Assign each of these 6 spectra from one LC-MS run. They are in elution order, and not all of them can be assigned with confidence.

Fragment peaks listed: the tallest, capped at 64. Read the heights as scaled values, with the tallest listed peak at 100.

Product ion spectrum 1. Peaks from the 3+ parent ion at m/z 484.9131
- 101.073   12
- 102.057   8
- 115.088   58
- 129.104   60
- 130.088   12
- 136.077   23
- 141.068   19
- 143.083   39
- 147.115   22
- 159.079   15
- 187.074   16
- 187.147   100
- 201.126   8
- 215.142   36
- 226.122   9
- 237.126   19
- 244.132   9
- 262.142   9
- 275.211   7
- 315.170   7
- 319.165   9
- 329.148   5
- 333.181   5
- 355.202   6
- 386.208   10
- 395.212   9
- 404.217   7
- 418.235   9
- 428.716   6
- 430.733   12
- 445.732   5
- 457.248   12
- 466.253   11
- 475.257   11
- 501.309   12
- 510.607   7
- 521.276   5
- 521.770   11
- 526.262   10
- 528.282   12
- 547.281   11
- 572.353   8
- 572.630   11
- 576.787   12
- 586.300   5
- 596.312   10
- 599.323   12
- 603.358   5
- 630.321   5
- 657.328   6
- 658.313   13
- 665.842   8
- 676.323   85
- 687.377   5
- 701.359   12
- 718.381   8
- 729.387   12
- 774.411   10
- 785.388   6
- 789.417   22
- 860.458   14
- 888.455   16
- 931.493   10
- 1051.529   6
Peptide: ADLTYNSDAPEKK at M+1
Conf.: 99%
Identified fragments:
mz,ion
102.057,imm. E
129.104,y1-H2O
130.088,y1-NH3
136.077,imm. Y
147.115,y1
159.079,a2
187.074,b2
275.211,y2
501.309,y4
526.262,y9^2
572.353,y5
576.787,y10^2
687.377,y6
774.411,y7
888.455,y8

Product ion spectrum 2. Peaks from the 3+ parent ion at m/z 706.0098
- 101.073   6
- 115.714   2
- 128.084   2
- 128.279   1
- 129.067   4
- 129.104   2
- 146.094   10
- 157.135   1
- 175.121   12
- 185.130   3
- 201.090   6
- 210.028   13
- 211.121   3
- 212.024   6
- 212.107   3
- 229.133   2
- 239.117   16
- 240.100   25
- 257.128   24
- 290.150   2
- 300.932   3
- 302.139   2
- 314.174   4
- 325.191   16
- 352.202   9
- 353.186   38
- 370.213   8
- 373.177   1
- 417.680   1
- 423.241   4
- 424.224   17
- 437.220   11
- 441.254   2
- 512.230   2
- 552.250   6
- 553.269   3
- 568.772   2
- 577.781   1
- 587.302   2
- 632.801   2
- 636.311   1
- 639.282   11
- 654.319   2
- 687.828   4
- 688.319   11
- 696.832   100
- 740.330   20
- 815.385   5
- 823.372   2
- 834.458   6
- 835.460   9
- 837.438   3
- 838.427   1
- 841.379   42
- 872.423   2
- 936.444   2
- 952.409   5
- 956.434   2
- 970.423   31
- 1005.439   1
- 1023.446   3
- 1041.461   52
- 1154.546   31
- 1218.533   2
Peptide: DKELPEDDVRNAEDDVQK at M+1
Conf.: 30%
Other candidates: something unlisted (70%)
Identified fragments:
mz,ion
101.073,imm. Q
129.104,y1-H2O
373.177,b3
512.230,b9-H2O^2
587.302,y10^2
636.311,y11-NH3^2
815.385,y14^2
936.444,y16^2
1041.461,b9

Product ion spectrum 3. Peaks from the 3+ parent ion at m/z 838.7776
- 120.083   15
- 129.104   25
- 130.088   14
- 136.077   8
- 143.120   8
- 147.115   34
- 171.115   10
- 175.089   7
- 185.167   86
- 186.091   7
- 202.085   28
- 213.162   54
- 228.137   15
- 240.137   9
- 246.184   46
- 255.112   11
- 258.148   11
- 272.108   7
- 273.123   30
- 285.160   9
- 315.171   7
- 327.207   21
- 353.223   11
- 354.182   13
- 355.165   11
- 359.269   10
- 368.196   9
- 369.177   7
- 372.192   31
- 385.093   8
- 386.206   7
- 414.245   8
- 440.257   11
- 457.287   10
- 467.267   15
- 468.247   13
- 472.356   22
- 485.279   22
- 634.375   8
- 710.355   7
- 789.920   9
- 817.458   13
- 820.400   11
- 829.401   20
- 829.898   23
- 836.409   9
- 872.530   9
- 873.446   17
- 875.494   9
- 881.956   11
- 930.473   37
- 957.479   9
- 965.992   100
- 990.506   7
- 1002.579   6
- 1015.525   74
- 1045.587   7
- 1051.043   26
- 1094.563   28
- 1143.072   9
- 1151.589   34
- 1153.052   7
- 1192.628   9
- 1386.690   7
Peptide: VLNSAVANAEN(-nh3)NFSLDREDLIVK
Conf.: 30%
Other candidates: VLNSAVANAENN(-nh3)FSLDREDLIVK (30%); VLNSAVAN(-nh3)AENNFSLDREDLIVK (15%); something unlisted (25%)
The peaks do not settle the modification site.
Identified fragments for the leading candidate:
mz,ion
120.083,imm. F
129.104,y1-H2O
130.088,y1-NH3
143.120,internal-AV-CO
147.115,y1
171.115,internal-AV
185.167,a2
186.091,internal-AN
202.085,internal-NS
213.162,b2
228.137,internal-LN
240.137,internal-SAV-H2O
246.184,y2
255.112,internal-NSA-H2O
258.148,internal-SAV
273.123,internal-NSA
285.160,internal-VAN
315.171,internal-LNS
327.207,b3
359.269,y3
372.192,internal-NSAV
386.206,internal-LNSA
414.245,b4
467.267,b5-H2O
468.247,b5-NH3
472.356,y4
485.279,b5
872.530,y7
873.446,y15^2
930.473,y16^2
957.479,y17-NH3^2
965.992,y17^2
1015.525,y18^2
1051.043,y19^2
1094.563,y20^2
1143.072,y21-NH3^2
1151.589,y21^2

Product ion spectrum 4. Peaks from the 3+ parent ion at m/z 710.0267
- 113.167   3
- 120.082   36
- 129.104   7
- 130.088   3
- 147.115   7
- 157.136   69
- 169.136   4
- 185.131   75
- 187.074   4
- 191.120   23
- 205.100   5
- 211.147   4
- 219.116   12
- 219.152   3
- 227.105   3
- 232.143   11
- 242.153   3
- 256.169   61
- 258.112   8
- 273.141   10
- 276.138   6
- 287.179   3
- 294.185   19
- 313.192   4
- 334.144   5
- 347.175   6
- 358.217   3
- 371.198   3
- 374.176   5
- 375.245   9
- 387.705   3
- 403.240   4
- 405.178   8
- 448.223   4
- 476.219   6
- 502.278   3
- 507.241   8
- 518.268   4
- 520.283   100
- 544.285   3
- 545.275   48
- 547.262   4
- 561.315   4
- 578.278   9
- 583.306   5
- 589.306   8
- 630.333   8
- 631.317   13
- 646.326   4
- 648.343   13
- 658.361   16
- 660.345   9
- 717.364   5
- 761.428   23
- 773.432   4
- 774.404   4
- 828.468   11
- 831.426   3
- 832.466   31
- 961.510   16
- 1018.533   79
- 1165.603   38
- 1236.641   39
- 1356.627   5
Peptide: DKTFSSGSLGDGFGIIPTDGR at M+1
Conf.: 85%
Other candidates: something unlisted (15%)
Identified fragments:
mz,ion
120.082,imm. F
227.105,b2-NH3
232.143,y2
273.141,y5^2
347.175,y3
448.223,y4
545.275,y5
658.361,y6
828.468,y8
831.426,b17-H2O^2
1356.627,b14

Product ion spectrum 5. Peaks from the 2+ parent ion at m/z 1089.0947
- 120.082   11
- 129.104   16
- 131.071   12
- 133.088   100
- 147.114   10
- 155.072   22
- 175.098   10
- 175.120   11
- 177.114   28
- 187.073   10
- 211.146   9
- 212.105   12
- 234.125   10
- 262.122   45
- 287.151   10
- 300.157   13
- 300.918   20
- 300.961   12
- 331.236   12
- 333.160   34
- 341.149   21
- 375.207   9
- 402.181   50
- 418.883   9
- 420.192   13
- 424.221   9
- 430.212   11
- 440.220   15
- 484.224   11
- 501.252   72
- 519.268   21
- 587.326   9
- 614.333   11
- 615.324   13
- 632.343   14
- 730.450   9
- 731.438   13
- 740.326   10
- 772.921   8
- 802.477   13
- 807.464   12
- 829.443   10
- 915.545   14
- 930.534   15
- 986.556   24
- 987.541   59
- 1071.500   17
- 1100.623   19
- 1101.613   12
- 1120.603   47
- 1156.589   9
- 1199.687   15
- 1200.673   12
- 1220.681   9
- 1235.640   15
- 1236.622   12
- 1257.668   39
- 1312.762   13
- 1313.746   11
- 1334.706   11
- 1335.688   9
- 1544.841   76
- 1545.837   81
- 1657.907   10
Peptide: NFASVLPIVDPTDYGVVIEK at M+1
Conf.: 90%
Identified fragments:
mz,ion
120.082,imm. F
129.104,y1-H2O
147.114,y1
234.125,a2
262.122,b2
333.160,b3
402.181,b4-H2O
420.192,b4
501.252,b5-H2O
519.268,b5
614.333,b6-H2O
615.324,b6-NH3
632.343,b6
772.921,y14^2
807.464,y7
1120.603,y10
1235.640,y11
1334.706,y12
1544.841,y14
1545.837,y14 M+1
1657.907,y15

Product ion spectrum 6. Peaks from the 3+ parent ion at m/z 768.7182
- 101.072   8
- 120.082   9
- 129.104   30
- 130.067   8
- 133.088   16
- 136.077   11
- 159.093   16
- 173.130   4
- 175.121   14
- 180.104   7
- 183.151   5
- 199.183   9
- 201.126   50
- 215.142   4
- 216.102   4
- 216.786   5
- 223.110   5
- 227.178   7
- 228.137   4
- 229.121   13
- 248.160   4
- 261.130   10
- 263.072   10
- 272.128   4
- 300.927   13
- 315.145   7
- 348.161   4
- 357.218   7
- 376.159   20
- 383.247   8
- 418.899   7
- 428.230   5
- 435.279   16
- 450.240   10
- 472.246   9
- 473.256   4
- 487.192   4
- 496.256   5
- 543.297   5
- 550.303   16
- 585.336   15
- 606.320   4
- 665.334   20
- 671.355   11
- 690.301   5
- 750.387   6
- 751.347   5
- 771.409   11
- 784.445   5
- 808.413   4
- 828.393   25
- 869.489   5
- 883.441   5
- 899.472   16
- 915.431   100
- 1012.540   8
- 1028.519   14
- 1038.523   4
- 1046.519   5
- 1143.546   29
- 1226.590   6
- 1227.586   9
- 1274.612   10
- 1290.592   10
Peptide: DIKDLWQLM(ox)DISYDDFIR at M+2
Conf.: 99%
Identified fragments:
mz,ion
101.072,imm. Q
120.082,imm. F
136.077,imm. Y
159.093,imm. W
175.121,y1
201.126,a2
229.121,b2
261.130,internal-LM(ox)
263.072,internal-M(ox)D
357.218,b3
376.159,internal-LM(ox)D
435.279,y3
450.240,b7^2
472.246,b4
543.297,internal-KDLW
550.303,y4
585.336,b5
665.334,y5
771.409,b6
828.393,y6
899.472,b7
915.431,y7
1028.519,y8
1143.546,y9
1226.590,y10-CH4SO
1227.586,y10-CH4SO M+1
1274.612,b10
1290.592,y10

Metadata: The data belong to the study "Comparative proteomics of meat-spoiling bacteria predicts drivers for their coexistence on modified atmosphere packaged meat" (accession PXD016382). Conditions of this sample: material: bacterial cells; medium: meat simulation medium; time: exponential growth phase. Protease used: trypsin. Run on Q Exactive HF-X, fragmented with HCD.